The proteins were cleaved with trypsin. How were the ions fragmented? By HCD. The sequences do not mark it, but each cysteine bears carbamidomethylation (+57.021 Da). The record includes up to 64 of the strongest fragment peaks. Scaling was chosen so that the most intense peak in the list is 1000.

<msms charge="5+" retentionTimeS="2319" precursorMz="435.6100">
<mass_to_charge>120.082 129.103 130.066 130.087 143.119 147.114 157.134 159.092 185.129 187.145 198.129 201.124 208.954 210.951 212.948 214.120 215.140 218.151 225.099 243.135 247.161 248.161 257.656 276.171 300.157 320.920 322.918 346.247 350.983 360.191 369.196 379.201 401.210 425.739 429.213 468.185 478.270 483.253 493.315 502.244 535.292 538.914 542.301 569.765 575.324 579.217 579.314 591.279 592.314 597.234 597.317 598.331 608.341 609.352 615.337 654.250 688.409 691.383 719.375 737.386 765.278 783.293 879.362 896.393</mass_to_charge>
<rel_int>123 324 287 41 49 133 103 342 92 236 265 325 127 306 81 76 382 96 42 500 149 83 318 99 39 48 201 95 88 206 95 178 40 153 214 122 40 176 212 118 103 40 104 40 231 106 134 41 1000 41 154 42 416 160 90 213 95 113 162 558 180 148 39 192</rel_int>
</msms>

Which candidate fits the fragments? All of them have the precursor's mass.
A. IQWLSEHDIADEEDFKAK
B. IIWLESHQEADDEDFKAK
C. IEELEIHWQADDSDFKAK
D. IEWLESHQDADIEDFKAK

Choose D, IEWLESHQDADIEDFKAK.

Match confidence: 90%
Peak assignments: immonium F 120.082, y1-H2O 129.103, y1-NH3 130.087, y1 147.114, immonium W 159.092, y2-NH3 201.124, a2 215.140, y2 218.151, int(SH) 225.099, b2 243.135, y4²⁺ 247.161, int(FK) 276.171, int(ADI) 300.157, y3 346.247, y6-H2O²⁺ 360.191, y6²⁺ 369.196, y7²⁺ 425.739, b3 429.213, int(SHQD) 468.185, y8²⁺ 483.253, y4 493.315, b4 542.301, b9²⁺ 569.765, y5 608.341, y6-H2O 719.375, y6 737.386